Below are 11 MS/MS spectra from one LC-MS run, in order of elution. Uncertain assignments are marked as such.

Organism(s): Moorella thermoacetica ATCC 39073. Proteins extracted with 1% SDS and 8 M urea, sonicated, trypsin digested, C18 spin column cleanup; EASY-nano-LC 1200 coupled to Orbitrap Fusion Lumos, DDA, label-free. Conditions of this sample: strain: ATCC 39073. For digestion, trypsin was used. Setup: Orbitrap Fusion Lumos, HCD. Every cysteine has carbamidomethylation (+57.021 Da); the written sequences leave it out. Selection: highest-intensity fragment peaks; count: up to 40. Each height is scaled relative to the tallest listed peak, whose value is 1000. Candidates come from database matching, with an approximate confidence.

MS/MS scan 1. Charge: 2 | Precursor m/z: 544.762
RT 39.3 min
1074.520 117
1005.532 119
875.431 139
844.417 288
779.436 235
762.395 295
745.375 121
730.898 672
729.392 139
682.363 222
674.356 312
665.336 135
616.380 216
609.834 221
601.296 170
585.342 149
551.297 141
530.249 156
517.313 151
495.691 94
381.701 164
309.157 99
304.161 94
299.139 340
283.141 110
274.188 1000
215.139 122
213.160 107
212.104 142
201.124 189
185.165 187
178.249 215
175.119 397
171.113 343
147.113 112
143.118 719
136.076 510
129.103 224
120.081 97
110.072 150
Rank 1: YYPNGPLAGH
Reliability: 0.65
Lower-ranked matches: anything else, 0.35
Assignments: 110.072 = imm H, 136.076 = imm Y, 299.139 = a2, 381.701 = y8²⁺, 551.297 = y6, 665.336 = y7, 745.375 = y8-NH3, 762.395 = y8

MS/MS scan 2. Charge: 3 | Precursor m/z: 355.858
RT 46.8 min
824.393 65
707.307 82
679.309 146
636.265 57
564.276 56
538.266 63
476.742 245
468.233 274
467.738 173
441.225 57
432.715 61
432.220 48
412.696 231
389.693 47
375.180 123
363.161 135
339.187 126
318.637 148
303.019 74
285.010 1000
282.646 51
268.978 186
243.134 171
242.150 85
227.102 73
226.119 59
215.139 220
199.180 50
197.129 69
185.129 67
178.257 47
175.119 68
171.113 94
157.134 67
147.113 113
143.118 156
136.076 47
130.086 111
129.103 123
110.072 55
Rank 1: LAGQIIDAVK with a calcium ion in place of two protons (+37.947 Da) (unlocalised)
Reliability: 0.40
Lower-ranked matches: anything else, 0.60
Assignments: 129.103 = y1-H2O, 130.086 = y1-NH3, 147.113 = y1, 157.134 = a2, 185.129 = b2, 242.150 = b3, 432.220 = y8-H2O²⁺, 432.715 = y8-NH3²⁺, 441.225 = y8²⁺, 467.738 = y9-H2O²⁺, 468.233 = y9-NH3²⁺, 476.742 = y9²⁺

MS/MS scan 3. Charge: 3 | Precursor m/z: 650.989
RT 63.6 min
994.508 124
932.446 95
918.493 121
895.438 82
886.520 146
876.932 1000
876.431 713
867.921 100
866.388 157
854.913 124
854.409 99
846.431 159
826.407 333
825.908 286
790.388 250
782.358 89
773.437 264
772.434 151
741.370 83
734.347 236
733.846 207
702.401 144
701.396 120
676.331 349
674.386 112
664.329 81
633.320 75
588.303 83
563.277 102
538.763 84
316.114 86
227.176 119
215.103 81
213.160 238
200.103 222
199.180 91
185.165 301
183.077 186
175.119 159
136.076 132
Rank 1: AQTALDGVQAQGDELTGVR + a sodium ion in place of a proton (+21.982 Da) (site open)
Reliability: 0.40
Lower-ranked matches: anything else, 0.60
Assignments: 175.119 = y1, 183.077 = b2-NH3, 200.103 = b2, 674.386 = y6, 733.846 = y14²⁺, 734.347 = y14²⁺+i, 790.388 = y15²⁺, 825.908 = y16²⁺, 826.407 = y16²⁺+i, 846.431 = y8, 867.921 = y17-NH3²⁺, 876.431 = y17²⁺, 876.932 = y17²⁺+i

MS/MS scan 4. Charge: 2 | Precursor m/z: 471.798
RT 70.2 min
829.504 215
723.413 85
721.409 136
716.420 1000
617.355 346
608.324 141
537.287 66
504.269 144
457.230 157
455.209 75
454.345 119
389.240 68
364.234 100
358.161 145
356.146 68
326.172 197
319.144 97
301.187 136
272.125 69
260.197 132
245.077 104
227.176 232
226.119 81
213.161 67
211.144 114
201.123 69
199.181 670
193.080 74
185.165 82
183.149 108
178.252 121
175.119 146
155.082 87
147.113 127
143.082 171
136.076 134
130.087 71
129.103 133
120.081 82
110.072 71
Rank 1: IIVLDELK
Reliability: 0.65
Lower-ranked matches: LIVLDELK, 0.35
Leucine and isoleucine cannot be told apart here.
Assignments, taking the likeliest candidate: 129.103 = y1-H2O, 130.087 = y1-NH3, 147.113 = y1, 185.165 = int. IV-CO, 199.181 = a2, 213.161 = int. IV, 227.176 = b2, 245.077 = int. DE, 260.197 = y2, 358.161 = int. LDE, 389.240 = y3, 457.230 = int. VLDE, 504.269 = y4, 617.355 = y5, 716.420 = y6, 829.504 = y7

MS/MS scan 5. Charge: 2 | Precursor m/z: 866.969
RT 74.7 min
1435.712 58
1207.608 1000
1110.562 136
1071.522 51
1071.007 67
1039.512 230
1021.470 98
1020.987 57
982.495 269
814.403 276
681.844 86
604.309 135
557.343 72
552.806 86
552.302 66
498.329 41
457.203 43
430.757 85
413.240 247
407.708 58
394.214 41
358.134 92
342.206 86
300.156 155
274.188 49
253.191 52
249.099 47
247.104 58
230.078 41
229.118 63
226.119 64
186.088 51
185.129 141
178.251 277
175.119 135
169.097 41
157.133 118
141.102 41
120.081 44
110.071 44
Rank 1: ALIDLPAGPAPGAGEEVR
Reliability: 0.99
PTMs: none; Bonds covered: 10 of 17; Order taken from the database: A1-L2, P9-A10, P11-E16
Assignments: 141.102 = int. PA-CO, 157.133 = a2, 169.097 = int. PA, 175.119 = y1, 185.129 = b2, 186.088 = int. GAG, 226.119 = int. PAG, 229.118 = int. ID, 274.188 = y2, 413.240 = b4, 604.309 = y13²⁺, 814.403 = y8, 982.495 = y10, 1039.512 = y11, 1110.562 = y12, 1207.608 = y13, 1435.712 = y15

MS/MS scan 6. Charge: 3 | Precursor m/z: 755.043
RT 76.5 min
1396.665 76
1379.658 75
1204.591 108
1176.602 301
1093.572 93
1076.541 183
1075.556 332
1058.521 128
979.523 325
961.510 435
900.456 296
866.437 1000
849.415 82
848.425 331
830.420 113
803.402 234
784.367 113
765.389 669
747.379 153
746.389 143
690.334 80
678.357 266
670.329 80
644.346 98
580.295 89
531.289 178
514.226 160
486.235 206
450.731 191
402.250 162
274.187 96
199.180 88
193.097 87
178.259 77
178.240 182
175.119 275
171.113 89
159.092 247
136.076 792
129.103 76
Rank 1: AAVLNAYTDTGVWPPSSTAQGR isolated at M+1
Reliability: 0.60
Lower-ranked matches: anything else, 0.40
Assignments: 136.076 = imm Y, 159.092 = imm W, 175.119 = y1, 450.731 = y9²⁺, 803.402 = y8, 900.456 = y9, 1176.602 = b12

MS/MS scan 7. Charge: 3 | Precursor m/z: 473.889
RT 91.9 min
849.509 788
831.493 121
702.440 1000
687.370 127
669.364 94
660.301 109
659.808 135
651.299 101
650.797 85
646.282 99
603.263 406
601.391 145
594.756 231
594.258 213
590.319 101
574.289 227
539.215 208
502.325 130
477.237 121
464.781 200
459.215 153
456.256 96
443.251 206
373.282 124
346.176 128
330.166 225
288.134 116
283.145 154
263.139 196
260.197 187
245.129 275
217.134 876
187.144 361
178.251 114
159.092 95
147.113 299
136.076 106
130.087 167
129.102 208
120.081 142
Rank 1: TLFNLSLEEMGK + a calcium ion in place of two protons (+37.947 Da) (site open)
Reliability: 0.40
Lower-ranked matches: anything else, 0.60
Assignments: 120.081 = imm F, 129.102 = y1-H2O, 130.087 = y1-NH3, 147.113 = y1, 187.144 = a2, 459.215 = b4-NH3, 594.258 = y10-H2O²⁺, 594.756 = y10-NH3²⁺, 603.263 = y10²⁺, 650.797 = y11-H2O²⁺, 651.299 = y11-NH3²⁺, 659.808 = y11²⁺

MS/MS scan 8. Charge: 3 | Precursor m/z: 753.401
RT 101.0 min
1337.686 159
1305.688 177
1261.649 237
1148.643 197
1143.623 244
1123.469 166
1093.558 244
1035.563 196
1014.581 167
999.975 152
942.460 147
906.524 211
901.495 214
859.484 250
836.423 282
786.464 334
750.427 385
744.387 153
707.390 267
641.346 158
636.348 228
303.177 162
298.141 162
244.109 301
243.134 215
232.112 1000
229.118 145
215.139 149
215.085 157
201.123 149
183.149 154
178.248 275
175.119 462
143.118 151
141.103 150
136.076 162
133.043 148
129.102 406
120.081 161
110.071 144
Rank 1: LELGEVLNQPAGSLEAGLYQR isolated at M+1
Reliability: 0.90
PTMs: none; Bonds covered: 9 of 20; Order taken from the database: L1-E2, L3-V6, L7-Q9, P10-A11, G12-L14, G17-Y19
Assignments: 136.076 = imm Y, 175.119 = y1, 215.139 = a2, 243.134 = b2, 303.177 = y2, 636.348 = y5, 641.346 = b6, 707.390 = y6, 836.423 = y7, 1093.558 = y10, 1261.649 = y12

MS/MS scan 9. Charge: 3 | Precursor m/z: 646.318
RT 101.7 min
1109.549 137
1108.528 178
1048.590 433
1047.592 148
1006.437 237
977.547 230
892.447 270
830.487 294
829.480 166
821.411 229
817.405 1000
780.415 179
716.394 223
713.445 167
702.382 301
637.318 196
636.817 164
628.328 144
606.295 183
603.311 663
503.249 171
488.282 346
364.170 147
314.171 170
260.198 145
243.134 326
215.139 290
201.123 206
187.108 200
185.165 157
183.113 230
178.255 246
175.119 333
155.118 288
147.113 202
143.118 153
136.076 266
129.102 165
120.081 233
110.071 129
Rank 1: TPPFYIDDGIDVDEALR isolated at M+1
Reliability: 0.90
PTMs: none; Bonds covered: 6 of 16; Order taken from the database: T1-Y5, I6-I10, E14-L16
Assignments: 120.081 = imm F, 136.076 = imm Y, 175.119 = y1, 314.171 = int. EAL, 488.282 = y4, 603.311 = y5, 606.295 = b5, 702.382 = y6, 817.405 = y7

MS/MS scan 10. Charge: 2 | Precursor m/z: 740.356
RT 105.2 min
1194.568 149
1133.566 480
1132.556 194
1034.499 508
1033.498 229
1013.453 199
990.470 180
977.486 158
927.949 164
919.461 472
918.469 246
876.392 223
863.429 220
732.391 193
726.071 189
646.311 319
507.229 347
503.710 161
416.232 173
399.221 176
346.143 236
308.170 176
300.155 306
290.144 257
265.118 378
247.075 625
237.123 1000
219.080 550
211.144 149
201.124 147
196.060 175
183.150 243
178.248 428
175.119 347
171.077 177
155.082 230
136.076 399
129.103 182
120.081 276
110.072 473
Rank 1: DMVVDWTILDDR isolated at M+2
Reliability: 0.99
PTMs: none; Bonds covered: 7 of 11; Order taken from the database: D1-M2, T7-D10
Assignments: 175.119 = y1, 219.080 = a2, 247.075 = b2, 290.144 = y2, 346.143 = b3, 732.391 = y6, 918.469 = y7, 1033.498 = y8, 1034.499 = y8+i, 1132.556 = y9, 1133.566 = y9+i

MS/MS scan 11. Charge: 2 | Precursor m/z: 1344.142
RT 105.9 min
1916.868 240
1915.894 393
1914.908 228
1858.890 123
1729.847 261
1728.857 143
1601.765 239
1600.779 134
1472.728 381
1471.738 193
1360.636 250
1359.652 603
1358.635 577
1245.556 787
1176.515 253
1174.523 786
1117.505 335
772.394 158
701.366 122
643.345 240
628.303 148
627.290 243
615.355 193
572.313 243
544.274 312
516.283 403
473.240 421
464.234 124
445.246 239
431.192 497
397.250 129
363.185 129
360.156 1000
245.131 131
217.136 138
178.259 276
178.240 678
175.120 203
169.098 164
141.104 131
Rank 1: APFDLVEGEQEIIAGPYTEYTGMR isolated at M+1
Reliability: 0.98
PTMs: none; Bonds covered: 16 of 23; Order taken from the database: A1-P2, F3-D4, G8-E9, P16-E19, G22-M23
Assignments: 141.104 = a2, 169.098 = b2, 175.120 = y1, 217.136 = int. PF-CO, 245.131 = int. PF, 360.156 = int. PFD, 363.185 = y3, 431.192 = b4, 464.234 = y4, 473.240 = int. PFDL, 516.283 = a5, 544.274 = b5, 572.313 = int. PFDLV, 615.355 = a6, 627.290 = y5, 643.345 = b6, 772.394 = b7, 1117.505 = y9, 1174.523 = y10, 1245.556 = y11, 1358.635 = y12, 1471.738 = y13, 1600.779 = y14, 1728.857 = y15, 1729.847 = y15+i, 1914.908 = y17